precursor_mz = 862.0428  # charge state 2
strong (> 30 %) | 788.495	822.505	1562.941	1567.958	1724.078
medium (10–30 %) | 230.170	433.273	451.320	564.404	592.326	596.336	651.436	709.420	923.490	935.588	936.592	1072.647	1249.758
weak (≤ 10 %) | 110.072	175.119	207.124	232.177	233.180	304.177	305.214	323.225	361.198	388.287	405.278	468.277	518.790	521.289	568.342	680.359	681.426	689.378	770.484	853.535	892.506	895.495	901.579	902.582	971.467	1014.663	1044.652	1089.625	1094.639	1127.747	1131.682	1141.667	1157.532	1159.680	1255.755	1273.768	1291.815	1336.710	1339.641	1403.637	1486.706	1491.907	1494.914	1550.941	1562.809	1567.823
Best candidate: (tmtpro)-QYLLLHSLK(tmtpro) (secure)
Modifications: a TMTpro tag on the N-terminus and a TMTpro tag on K9; Precursor mass error: +1.2 ppm; Matched intensity: 40%; Precursor neutral mass: 1722.071 Da
Annotation: 110.072 [imm(H)] | 305.214 [tag ion] | 405.278 [a1] | 433.273 [b1] | 451.320 [y1] | 564.404 [y2] | 568.342 [a2] | 596.336 [b2] | 651.436 [y3] | 681.426 [a3] | 709.420 [b3] | 770.484 [y4-H2O] | 788.495 [y4] | 822.505 [b4] | 853.535 [precursor-NH3++] | 901.579 [y5] | 935.588 [b5] | 1014.663 [y6] | 1044.652 [a6] | 1072.647 [b6] | 1127.747 [y7] | 1131.682 [a7] | 1141.667 [b7-H2O] | 1159.680 [b7]

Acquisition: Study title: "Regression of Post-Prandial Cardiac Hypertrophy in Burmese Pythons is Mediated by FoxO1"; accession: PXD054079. The sample was sourced from Python bivittatus. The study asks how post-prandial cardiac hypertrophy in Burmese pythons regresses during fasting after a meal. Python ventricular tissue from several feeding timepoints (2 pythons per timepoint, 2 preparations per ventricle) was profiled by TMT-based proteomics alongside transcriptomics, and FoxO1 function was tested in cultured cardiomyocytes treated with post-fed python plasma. Recorded for this sample: material: heart ventricle tissue; mixed: pooled feeding timepoints (TMT multiplex). Digested with trypsin. Instrument used: Q Exactive HF-X. Fragments with a clear isotope pattern were recalculated as singly charged ions.